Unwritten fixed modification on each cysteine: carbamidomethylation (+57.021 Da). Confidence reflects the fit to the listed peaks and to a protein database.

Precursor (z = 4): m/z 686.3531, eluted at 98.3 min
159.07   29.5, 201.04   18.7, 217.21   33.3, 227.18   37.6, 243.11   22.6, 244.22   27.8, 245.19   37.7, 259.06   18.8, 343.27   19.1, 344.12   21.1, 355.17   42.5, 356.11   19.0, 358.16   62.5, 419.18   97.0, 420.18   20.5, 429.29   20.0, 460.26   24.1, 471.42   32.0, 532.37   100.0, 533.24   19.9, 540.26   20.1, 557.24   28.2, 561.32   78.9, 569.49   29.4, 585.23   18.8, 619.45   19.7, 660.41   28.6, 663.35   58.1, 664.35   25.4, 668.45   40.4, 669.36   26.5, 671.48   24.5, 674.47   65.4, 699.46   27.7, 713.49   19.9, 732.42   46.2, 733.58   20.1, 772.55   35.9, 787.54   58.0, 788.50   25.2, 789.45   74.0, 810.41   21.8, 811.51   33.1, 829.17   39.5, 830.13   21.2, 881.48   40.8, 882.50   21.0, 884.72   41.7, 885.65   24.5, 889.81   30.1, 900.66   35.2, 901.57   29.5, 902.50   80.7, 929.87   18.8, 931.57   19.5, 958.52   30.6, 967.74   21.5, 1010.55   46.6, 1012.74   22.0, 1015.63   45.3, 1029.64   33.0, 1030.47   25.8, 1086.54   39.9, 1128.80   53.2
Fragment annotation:
| m/z | ion |
|---|---|
| 419.18 | y3 |
| 532.37 | y4 |
| 663.35 | y5 |
| 810.41 | y6 |
| 881.48 | y7 |
| 1010.55 | y8 |
| 772.55 | y12^2+ |
| 829.17 | y13^2+ |
| 355.17 | b3 |
| 732.42 | b6 |
| 958.52 | b8 |
| 1086.54 | b9 |
| 931.57 | b15^2+ |
| 811.51 | b7-H2O |
| 420.18 | y3 13C |
| 533.24 | y4 13C |
| 664.35 | y5 13C |
| 733.58 | b6 13C |
| 882.50 | y7 13C |
Proposed peptide: IKIEFTPEQIEEFKEAFMLFD(-18.01)R (very likely, 85%)
Elemental formula: C129H192N28O36S
Calculated mass: 2741.3775 Da
Mass error: +2.1 ppm
Explained intensity: 34%
Bond coverage: 11 of 21
Source protein: Myosin light chain 3 (MYL3, P08590)
Protein positions: 42-63
Species: Homo sapiens
Measured neutral mass: 2741.383 Da
Order not fixed by the main ion series: I1-I3, E4-T6, P7-E8, E11-K14, F20-R22

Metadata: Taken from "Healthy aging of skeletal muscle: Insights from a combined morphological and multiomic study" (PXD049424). Organism: Homo sapiens. The sample: material: skeletal muscle biopsy; clinical group: healthy (no neuromuscular disorder); extract: whole tissue protein lysate, tryptic digest. The peptides come from proteins digested with trypsin. Instrument = Orbitrap Fusion Lumos; fragmentation = HCD. The fragment scans are low resolution (about ±0.5 m/z).